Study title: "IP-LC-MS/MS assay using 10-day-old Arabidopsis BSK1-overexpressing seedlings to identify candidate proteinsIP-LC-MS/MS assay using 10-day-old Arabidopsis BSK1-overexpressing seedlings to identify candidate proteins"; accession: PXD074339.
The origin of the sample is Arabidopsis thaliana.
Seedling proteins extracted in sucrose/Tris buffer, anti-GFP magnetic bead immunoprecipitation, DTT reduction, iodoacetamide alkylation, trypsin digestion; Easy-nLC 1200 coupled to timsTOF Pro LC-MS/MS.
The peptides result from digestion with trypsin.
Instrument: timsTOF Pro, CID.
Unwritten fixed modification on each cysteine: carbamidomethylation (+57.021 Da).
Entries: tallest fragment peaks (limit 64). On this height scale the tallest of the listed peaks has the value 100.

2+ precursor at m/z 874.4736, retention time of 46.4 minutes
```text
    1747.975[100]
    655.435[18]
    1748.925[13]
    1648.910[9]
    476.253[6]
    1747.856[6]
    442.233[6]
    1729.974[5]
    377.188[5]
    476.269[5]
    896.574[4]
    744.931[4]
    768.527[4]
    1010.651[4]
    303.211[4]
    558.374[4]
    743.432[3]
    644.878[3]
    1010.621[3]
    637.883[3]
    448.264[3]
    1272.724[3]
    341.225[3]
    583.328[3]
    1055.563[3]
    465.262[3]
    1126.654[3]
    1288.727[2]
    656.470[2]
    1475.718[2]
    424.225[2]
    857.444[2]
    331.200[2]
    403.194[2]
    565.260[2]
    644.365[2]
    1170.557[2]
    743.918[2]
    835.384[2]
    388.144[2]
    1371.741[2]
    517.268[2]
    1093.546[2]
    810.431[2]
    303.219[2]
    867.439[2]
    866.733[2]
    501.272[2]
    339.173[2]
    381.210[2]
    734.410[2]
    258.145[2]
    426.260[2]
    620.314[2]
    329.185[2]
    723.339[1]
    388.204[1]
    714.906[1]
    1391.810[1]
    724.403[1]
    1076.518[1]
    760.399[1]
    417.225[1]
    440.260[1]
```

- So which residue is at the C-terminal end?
  Arginine, symbol R.

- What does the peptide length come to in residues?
  15 residues long.

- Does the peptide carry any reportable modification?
  None.

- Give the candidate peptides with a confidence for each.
  #1 VYNVFDNQLPAALKR (0.99)

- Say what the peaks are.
  y2 303.211
b3 377.188
a4 448.264
b4 476.253
y5 558.374
y6 655.435
y13-H2O++ 734.410
y13++ 743.432
y7 768.527
b7-NH3 835.384
y8 896.574
y9 1010.621
b9-NH3 1076.518
b9 1093.546
y11 1272.724
y14 1648.910
precursor 1747.975

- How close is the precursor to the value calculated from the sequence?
  Calc. m/z 874.4781, error -5.2 ppm.

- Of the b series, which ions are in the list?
  b3, b4 and b9.

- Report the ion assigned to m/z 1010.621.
  At m/z 1010.621 the ion is y9, which denotes the last 9 residues (NQLPAALKR), charge 1+.